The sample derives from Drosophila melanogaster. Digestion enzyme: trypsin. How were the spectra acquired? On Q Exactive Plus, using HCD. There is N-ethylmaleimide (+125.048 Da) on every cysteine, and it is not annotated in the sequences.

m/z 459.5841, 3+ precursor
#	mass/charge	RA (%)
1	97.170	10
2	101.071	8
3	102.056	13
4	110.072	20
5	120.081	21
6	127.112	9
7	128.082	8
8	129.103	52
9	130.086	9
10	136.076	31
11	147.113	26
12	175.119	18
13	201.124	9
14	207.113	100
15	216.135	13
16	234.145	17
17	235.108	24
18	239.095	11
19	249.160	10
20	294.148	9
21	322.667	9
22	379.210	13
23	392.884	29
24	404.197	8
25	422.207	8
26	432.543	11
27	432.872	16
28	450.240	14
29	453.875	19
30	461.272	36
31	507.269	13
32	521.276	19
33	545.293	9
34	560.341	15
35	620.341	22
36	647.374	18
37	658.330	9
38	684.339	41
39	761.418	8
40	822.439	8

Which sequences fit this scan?
SKLSEANSVNLSK (0.99)

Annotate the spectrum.
129.103 y1-H2O+ | 461.272 y4+ | 147.113 y1+ | 647.374 y6+ | 234.145 y2+ | 560.341 y5+ | 216.135 b2+ | 102.056 imm(E) | 130.086 y1-NH3+ | 545.293 b5+ | 761.418 y7+

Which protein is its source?
Something that sticks like glue, isoform A (snama, Q9XZ21), residues 921 to 933.

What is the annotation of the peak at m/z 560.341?
The peak at m/z 560.341 is assigned to y5+, which represents the last 5 residues (VNLSK), charge 1+.

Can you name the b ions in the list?
b2 and b5.

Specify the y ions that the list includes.
y1, y2, y4, y5, y6 and y7.